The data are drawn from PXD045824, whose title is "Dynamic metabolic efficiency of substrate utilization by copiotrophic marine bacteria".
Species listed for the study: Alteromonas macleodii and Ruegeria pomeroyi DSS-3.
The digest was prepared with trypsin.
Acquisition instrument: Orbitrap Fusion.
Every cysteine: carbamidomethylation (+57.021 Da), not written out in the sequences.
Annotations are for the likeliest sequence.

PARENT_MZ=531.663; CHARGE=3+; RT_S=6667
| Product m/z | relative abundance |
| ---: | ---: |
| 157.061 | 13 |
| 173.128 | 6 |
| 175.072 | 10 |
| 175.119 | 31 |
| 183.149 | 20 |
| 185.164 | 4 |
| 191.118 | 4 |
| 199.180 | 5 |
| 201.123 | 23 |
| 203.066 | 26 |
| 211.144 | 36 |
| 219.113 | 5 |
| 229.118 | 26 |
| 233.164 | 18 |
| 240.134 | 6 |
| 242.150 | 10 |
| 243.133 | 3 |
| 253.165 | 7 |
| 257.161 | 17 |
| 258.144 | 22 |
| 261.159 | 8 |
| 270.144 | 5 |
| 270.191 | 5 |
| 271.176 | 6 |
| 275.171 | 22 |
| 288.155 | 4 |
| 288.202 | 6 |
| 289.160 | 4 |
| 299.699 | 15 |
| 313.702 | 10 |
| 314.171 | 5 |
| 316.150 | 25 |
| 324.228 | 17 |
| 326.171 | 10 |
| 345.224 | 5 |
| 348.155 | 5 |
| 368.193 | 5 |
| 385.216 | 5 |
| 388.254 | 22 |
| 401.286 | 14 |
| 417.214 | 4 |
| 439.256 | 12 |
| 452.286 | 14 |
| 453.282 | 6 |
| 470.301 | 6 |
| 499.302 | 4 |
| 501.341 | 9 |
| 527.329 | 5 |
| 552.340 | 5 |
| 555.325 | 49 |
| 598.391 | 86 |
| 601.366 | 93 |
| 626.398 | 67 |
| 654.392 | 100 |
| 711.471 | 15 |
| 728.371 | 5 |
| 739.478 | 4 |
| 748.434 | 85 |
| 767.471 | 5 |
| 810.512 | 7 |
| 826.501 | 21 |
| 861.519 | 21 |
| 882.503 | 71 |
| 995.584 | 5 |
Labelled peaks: b2-17 at 253.17, y2-18 at 257.16, y2-17 at 258.14, b2 at 270.19, y2 at 275.17, y5^2+ at 299.70, internal LPL at 324.23, internal DLP at 326.17, b3-17 at 368.19, b3 at 385.22, y3 at 388.25, internal IDLP at 439.26, internal PLIQ at 452.29, y8^2+ at 470.30, y4 at 501.34, a5 at 527.33, b5 at 555.33, y5 at 598.39, a6 at 626.40, b6 at 654.39, y6 at 711.47, a7 at 739.48, b7 at 767.47, y7 at 826.50, b8 at 882.50, b9 at 995.58
Suggested sequence: IRDLGVIDLPLIQK (0.99)
PTMs: none
Calculated monoisotopic mass: 1591.9661 Da
Bond coverage: 10 of 13
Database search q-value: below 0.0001
From protein: Benzoyl-CoA oxygenase, B subunit (boxB, Q5LM63)
Taxon: Ruegeria pomeroyi
Measured neutral mass: 1591.967 Da
Order taken from the database: I1-R2, L4-G5, Q13-K14